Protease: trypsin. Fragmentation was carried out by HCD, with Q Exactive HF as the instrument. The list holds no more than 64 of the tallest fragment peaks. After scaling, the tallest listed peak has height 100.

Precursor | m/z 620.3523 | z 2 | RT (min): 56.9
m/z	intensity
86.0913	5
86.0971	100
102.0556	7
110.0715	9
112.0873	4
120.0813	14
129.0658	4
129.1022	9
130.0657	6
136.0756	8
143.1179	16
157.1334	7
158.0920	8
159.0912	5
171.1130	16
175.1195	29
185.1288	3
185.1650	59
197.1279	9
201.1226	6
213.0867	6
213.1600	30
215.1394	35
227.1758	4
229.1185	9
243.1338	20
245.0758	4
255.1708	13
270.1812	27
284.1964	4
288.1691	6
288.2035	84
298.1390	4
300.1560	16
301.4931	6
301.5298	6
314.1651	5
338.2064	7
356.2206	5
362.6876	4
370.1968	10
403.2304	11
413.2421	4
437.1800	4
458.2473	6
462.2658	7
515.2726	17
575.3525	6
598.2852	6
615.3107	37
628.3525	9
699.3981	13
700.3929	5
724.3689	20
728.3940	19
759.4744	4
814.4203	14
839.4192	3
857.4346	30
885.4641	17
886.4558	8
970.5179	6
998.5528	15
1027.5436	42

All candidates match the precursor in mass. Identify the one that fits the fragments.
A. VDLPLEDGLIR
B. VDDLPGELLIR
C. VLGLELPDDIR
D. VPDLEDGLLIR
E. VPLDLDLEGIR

Candidate C, VLGLELPDDIR.

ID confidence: 99%
Labelled peaks: L/I immonium (86.0971), E immonium (102.0556), R-NH3 immonium (112.0873), internal-LG-CO (143.1179), y1-NH3 (158.0920), internal-LG (171.1130), y1 (175.1195), a2 (185.1650), internal-DI-CO (201.1226), internal-PD (213.0867), b2 (213.1600), internal-LE-CO (215.1394), internal-DI (229.1185), internal-LE (243.1338), b3 (270.1812), internal-LGL (284.1964), y2 (288.2035), internal-GLE (300.1560), internal-LEL-H2O (338.2064), internal-LEL (356.2206), y3 (403.2304), internal-LGLE (413.2421), y5-NH3 (598.2852), y5 (615.3107), y6 (728.3940), y7-H2O (839.4192), y7 (857.4346), y8 (970.5179), y9 (1027.5436)